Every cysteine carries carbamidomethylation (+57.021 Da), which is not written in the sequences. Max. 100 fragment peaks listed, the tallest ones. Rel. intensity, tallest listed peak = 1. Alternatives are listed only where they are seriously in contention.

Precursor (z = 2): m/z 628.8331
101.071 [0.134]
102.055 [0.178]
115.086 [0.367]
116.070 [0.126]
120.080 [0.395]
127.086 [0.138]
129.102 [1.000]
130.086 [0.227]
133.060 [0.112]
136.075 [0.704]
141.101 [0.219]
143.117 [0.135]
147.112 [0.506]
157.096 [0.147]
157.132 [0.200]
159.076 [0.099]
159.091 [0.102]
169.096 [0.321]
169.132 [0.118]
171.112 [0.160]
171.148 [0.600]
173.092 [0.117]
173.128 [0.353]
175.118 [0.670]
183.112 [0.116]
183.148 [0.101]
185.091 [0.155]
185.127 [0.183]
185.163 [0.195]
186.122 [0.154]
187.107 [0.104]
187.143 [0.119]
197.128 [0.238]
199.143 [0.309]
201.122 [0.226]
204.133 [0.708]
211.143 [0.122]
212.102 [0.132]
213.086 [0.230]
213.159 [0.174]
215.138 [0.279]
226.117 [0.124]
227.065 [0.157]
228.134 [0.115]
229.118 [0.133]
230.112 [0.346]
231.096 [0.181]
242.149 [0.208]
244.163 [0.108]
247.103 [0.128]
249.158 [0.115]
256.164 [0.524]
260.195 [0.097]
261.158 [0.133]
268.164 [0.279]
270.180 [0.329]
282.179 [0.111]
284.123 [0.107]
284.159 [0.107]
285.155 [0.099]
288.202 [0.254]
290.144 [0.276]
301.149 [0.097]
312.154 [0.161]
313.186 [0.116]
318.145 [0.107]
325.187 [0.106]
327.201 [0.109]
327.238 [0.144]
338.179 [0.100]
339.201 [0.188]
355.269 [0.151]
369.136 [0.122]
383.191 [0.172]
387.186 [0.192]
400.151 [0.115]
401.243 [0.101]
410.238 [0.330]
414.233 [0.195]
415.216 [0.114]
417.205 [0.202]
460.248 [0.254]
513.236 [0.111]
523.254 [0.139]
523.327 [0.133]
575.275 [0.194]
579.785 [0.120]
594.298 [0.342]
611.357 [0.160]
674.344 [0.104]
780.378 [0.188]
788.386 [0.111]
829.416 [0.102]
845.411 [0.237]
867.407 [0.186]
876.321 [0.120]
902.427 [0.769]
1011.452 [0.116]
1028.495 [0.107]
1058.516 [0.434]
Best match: VVGVGGGGVN[+0.9840]AVN[+0.9840]R (very high)
Modified residues: deamidation on N10 and deamidation on N13; Chemical formula: C52H89N17O19; Monoisotopic mass: 1255.6521 Da; Precursor error: -0.3 ppm; Intensity explained: 22%; Bonds covered: 10 of 13; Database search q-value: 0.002; Neutral mass: 1255.652 Da; Order taken from the database: A11-V12
Fragment ions: 171.148 -> a2, 175.118 -> y1, 199.143 -> b2, 256.164 -> b3, 290.144 -> y2, 313.186 -> int. VGVG, 460.248 -> y4, 575.275 -> y5, 674.344 -> y6, 780.378 -> b10-NH3, 788.386 -> y8, 845.411 -> y9, 902.427 -> y10, 1058.516 -> y12

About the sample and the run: Proteins were digested with trypsin. Recorded with HCD fragmentation (instrument: Q Exactive Plus).